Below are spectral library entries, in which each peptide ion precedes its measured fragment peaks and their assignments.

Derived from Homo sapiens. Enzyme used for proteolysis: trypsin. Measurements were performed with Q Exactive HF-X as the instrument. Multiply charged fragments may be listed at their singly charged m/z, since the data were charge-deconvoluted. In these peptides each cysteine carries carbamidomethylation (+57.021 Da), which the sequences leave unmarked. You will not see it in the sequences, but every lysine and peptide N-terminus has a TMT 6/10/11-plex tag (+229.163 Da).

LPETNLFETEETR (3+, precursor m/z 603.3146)
102.055 14 immonium E
110.071 35
120.081 88 immonium F
136.076 37
158.092 12 y1-NH3
175.119 33 y1
199.108 9 internal PE-CO
227.103 14 internal PE
230.170 100 intact tag
249.123 10
259.140 9 y2-NH3
276.167 42 y2
315.259 19 a1
343.254 81 b1
371.189 9
376.276 55
405.209 13 y3
433.297 16
444.302 10
447.313 14
489.360 19
534.251 11 y4
559.293 17
569.350 49 b3
576.356 10
630.330 13
635.299 43 y5
652.387 29 b4-H2O
670.398 24 b4
701.367 22
746.333 17 y6-H2O
756.446 14 a5
764.343 44 y6
766.430 9 b5-H2O
784.441 78 b5
911.411 46 y7
937.599 9
1108.678 9
1142.757 71
1205.741 27
Probability correct: 0.99

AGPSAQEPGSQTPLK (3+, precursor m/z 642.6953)
101.071 9 immonium Q
102.055 6 immonium E
110.071 8
155.081 13 internal GP
175.119 12
183.149 5
212.103 4
214.119 4
216.098 4 internal SQ
224.103 4 internal GPS-H2O
230.170 48 intact tag
241.081 4
242.113 9 internal GPS
259.140 4
276.658 4
301.207 10 b1
352.161 9
358.228 10 b2
370.172 10 internal PGSQ
376.275 49 y1
453.210 4
489.360 16 y2
524.304 8 b4-H2O
542.314 22 b4
585.356 8 a5
586.413 100 y3
595.340 11 b5-H2O
613.352 29 b5
630.379 6
687.461 20 y4
713.414 10 a6
741.410 36 b6
842.458 19 a7
870.452 54 b7
1009.590 5
1038.614 4 y8-H2O
1056.623 5 y8
1057.627 13
1284.704 61
1768.952 8
Probability correct: 0.99

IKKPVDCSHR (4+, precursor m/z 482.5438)
110.071 18 immonium H
120.081 49
158.092 5 y1-NH3
165.102 23
175.119 30 y1
230.170 19 intact tag
259.108 7
276.134 15
375.272 10
376.275 13
450.759 8
488.358 5
489.360 6
559.240 16 y4
575.389 11
672.405 5
689.433 31
805.955 4
806.446 6
806.951 8
808.495 4 b8++
870.388 7 y7
1029.774 6 a3
1210.792 9
1287.734 4
1368.919 28 b6
1445.857 16
1500.955 6 a7
1528.948 6 b7
1587.987 10
1594.892 5
1598.920 5
1618.912 11
1697.990 5
1725.043 14
1769.025 67
1773.033 32
1867.118 10
1909.127 9
1927.150 100 parent
Probability correct: 0.99

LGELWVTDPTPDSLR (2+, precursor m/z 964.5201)
110.071 4
155.082 2
158.093 3 y1-NH3
159.092 7 immonium W
173.150 3
175.119 15 y1
199.108 3 internal PT
213.742 12
230.170 48 intact tag
248.181 2
300.119 3 internal PDS
315.260 10 a1
343.254 11 b1
375.235 30 y3
376.276 7
400.276 5 b2
446.246 3
501.323 6 a3
529.319 27 b3
570.288 8 y5-NH3
587.315 6 y5
614.409 5 a4
642.402 21 b4
735.463 3
741.390 11
767.405 4 y7-H2O
768.390 2 y7-NH3
785.416 100 y7
800.488 7 a5
828.482 19 b5
927.552 12 b6
1028.599 2 b7
1100.561 3 y10
1143.626 38 b8
1286.634 3 y11
1399.719 3 y12
1585.784 5 y14
1771.900 3
1772.920 5
1928.032 31 parent
Probability correct: 0.99